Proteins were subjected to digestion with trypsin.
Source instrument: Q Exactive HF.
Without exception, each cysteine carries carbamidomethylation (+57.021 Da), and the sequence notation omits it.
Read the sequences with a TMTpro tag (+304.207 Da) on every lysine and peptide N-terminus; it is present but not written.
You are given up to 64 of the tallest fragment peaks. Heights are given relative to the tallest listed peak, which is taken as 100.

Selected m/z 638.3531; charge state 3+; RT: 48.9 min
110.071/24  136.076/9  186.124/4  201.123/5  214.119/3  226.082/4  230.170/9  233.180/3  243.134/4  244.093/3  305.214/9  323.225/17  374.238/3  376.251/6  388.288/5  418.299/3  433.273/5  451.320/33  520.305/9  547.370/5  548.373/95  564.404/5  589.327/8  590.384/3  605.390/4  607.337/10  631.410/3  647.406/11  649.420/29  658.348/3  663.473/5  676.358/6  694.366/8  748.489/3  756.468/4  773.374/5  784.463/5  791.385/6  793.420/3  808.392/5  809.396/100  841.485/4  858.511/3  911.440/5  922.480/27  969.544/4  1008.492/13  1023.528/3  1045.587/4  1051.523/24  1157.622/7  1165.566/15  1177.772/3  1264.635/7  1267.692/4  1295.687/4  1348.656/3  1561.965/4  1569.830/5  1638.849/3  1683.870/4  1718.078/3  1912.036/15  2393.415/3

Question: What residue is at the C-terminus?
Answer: Lysine (K)

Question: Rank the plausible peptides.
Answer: AGSSSDLENVTPK, confident

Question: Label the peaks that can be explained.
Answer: 451.320 y1, 548.373 y2, 649.420 y3, 748.489 y4, 376.251 b1, 433.273 b2, 520.305 b3, 607.337 b4, 694.366 b5, 809.396 b6, 922.480 b7, 1051.523 b8, 1165.566 b9, 1264.635 b10, 631.410 y3-18, 589.327 b4-18, 676.358 b5-18, 791.385 b6-18, 1348.656 b11-17, 1023.528 a8, 186.124 internal-NV-28, 201.123 internal-VT, 214.119 internal-NV, 226.082 internal-EN-18, 243.134 internal-LE, 244.093 internal-EN, 305.214 cleaved tag

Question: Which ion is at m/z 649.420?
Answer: The peak at m/z 649.420 is assigned to y3, which represents the last 3 residues (TPK), charge 1+.

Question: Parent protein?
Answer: Synaptotagmin-4 (Syt4, P50232), residues 112 to 124.